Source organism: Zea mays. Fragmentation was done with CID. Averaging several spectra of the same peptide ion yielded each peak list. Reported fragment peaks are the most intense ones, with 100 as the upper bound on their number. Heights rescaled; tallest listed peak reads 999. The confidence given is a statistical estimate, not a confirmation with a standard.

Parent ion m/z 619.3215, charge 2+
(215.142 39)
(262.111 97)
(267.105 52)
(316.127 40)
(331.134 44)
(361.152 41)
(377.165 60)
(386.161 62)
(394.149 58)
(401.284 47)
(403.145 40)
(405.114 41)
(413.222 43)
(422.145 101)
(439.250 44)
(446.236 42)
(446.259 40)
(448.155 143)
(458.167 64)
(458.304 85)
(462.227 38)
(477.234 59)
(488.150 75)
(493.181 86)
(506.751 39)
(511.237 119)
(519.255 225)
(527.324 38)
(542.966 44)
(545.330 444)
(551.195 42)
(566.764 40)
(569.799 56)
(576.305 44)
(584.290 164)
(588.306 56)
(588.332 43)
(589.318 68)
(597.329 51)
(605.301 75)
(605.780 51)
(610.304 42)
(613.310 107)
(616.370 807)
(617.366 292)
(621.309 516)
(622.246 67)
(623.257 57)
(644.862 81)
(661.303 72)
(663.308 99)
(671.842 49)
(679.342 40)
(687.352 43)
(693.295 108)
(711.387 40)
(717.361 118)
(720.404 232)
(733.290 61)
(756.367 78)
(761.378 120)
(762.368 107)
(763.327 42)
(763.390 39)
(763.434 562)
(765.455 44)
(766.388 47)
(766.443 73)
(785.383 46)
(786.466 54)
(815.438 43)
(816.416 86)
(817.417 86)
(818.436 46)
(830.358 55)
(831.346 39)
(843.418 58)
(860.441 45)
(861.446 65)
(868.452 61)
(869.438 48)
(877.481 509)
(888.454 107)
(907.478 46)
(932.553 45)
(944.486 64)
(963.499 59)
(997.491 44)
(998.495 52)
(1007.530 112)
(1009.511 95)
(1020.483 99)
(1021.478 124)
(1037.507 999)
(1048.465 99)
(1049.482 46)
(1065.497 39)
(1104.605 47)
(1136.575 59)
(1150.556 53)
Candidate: TVC[Carbamidomethyl]NFASGLLR, 99%
Molecular formula: C53H88N16O16S | Calculated mass: 1236.6285 Da | Intensity explained: 48%
Marked peaks: 401.284 (y3), 458.304 (y4), 545.330 (y5), 616.370 (y6), 763.434 (y7), 877.481 (y8), 439.250 (y8++), 1037.507 (y9), 519.255 (y9++), 1136.575 (y10), 361.152 (b3), 622.246 (b5), 693.295 (b6), 527.324 (y5-H2O), 860.441 (y8-NH3), 1020.483 (y9-NH3), 458.167 (b4-NH3), 610.304 (p-H2O++), 262.111 (int. NF), 422.145 (int. C[Carbamidomethyl]NF), 493.181 (int. C[Carbamidomethyl]NFA), 617.366 (y6 iso1), 1021.478 (y9-NH3 iso1)